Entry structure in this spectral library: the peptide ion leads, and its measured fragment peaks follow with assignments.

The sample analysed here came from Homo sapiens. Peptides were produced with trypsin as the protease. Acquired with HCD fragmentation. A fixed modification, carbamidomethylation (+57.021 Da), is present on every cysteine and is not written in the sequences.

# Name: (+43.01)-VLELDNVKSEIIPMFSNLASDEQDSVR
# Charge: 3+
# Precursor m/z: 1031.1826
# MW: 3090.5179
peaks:
[2348.521, 12]
[1696.765, 35]
[1695.784, 28] [y15]
[1621.291, 12]
[1467.678, 12] [y13]
[1396.801, 10]
[1320.605, 14] [y12]
[1170.602, 16] [b10]
[1127.558, 11]
[1119.529, 11] [y10]
[1006.438, 100] [y9]
[936.418, 16]
[935.400, 65] [y8]
[899.485, 11]
[848.381, 15] [y7]
[826.429, 48] [b7]
[733.347, 45] [y6]
[690.323, 11] [int(PMFSNL)]
[679.250, 9]
[613.308, 10] [b5]
[606.205, 9]
[571.345, 12]
[498.292, 11] [b4]
[476.246, 10] [y4]
[446.391, 8]
[385.208, 32] [b3]
[376.170, 11] [int(PMF)]
[361.219, 44] [y3]
[297.793, 7]
[256.164, 11] [b2]
[229.100, 29] [int(PM)]
Posterior probability: 0.99